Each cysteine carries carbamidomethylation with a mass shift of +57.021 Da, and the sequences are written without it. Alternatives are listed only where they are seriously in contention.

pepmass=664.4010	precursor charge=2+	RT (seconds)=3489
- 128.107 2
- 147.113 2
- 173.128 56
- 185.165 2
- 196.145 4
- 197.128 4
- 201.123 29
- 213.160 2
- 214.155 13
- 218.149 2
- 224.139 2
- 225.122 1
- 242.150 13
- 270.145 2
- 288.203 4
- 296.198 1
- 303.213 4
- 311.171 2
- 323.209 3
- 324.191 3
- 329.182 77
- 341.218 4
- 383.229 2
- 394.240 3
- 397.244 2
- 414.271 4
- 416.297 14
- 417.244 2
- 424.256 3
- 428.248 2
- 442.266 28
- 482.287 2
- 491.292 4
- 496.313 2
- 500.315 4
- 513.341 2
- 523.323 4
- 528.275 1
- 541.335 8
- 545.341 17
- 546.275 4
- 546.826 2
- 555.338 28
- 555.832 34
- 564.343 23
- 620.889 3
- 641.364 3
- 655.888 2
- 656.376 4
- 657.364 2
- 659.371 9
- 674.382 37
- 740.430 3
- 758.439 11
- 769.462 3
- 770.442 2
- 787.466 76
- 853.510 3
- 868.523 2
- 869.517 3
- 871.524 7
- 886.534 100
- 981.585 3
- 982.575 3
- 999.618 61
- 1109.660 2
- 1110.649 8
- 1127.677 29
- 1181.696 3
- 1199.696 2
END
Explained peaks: y_1 147.113, a_2 173.128, internal IV-CO 185.165, b_2 201.123, internal IV 213.160, internal IQ-CO 214.155, internal IQ 242.150, y_2 303.213, b_3-H2O 311.171, b_3 329.182, internal QIV 341.218, y_6²⁺ 394.240, a_4 414.271, y_3 416.297, b_4-H2O 424.256, b_4 442.266, y_8²⁺ 500.315, a_5 513.341, b_5-H2O 523.323, internal EELR 528.275, b_5 541.335, y_4 545.341, y_9-H2O²⁺ 555.338, y_9-NH3²⁺ 555.832, y_9²⁺ 564.343, y_10²⁺ 620.889, p-NH3²⁺ 655.888, y_5-H2O 656.376, y_5 674.382, y_6-H2O 769.462, y_6-NH3 770.442, y_6 787.466, y_7-H2O 868.523, y_7 886.534, y_8 999.618, y_9-H2O 1109.660, y_9-NH3 1110.649, y_9 1127.677, b_10 1181.696
First choice: SIQIVLEELRK (0.99)
Elemental formula: C59H106N16O18; Share of listed intensity explained: 88%; Bond coverage: 10 of 10; Organism: Homo sapiens; Precursor neutral mass: 1326.787 Da; Stretches of unproven order: none

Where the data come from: The biological source of the sample is Homo sapiens. Fragmentation | HCD.